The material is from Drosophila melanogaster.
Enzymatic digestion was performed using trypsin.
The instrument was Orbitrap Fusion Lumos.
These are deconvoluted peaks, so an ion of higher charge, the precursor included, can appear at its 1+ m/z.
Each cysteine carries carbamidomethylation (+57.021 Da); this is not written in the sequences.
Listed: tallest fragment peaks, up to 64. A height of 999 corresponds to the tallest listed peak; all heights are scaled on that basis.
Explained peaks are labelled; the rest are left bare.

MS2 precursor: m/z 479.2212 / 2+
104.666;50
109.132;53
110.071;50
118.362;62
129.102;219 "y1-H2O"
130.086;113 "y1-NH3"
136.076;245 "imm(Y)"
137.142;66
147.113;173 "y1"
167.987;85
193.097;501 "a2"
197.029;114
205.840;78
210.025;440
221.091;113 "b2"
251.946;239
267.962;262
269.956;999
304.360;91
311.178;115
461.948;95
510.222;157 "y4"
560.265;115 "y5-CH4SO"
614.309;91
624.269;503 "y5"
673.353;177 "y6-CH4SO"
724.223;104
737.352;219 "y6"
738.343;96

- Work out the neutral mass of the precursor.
  956.428 Da = 2 × (m/z − 1.00728).

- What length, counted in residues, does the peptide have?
  Number of residues: 8.

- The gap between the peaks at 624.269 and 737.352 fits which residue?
  Observed 113.083, residue mass 113.084, matched to leucine or isoleucine (L/I).

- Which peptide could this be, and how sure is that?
  GYINSM(ox)EK, probability 0.99